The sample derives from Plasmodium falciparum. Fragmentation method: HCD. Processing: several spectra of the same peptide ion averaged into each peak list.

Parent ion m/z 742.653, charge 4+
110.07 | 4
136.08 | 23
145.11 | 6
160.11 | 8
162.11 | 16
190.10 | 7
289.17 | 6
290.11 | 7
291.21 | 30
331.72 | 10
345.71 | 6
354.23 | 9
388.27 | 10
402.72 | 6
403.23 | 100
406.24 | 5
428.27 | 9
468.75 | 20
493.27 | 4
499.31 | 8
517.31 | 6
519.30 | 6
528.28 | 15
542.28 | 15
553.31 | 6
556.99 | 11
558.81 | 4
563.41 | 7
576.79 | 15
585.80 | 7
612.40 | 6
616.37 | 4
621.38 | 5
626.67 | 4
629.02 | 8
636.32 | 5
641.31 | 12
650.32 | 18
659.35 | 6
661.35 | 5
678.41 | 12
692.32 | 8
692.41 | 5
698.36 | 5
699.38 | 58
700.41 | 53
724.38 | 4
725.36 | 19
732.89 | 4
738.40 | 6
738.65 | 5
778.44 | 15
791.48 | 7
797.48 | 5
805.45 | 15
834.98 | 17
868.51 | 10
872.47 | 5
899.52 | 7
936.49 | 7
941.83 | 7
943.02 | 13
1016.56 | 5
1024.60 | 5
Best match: (+144.10)-K(+144.10)C(+57.02)LDMFSELAENK(+144.10)ENYK(+144.10)K(+144.10)
Assignment confidence: 0.99
Calculated monoisotopic mass: 2966.5815 Da
Residues the ladder does not order: K1-C2, A10-E11, K13-Y16
Labelled peaks: 403.23 (b4^2+), 291.21 (y1), 136.08 (Y immonium), 468.75 (b5^2+), 650.32 (b8^2+), 834.98 (y10^2+), 542.28 (b6^2+), 805.45 (b4), 576.79 (b7-H2O^2+), 778.44 (y9^2+), 943.02 (y12^2+), 641.31 (b8-H2O^2+), 678.41 (y7^2+), 556.99 (y10^3+), 629.02 (y12^3+), 585.80 (b7^2+), 936.49 (b5), 899.52 (y11^2+), 563.41 (y2), 145.11 (cleaved tag), 519.30 (y9^3+), 345.71 (b3^2+), 738.40 (parent-NH3^4+), 289.17 (b2^2+), 738.65 (parent-NH3^4+ 13C), 621.38 (y6^2+), 1016.56 (y13^2+)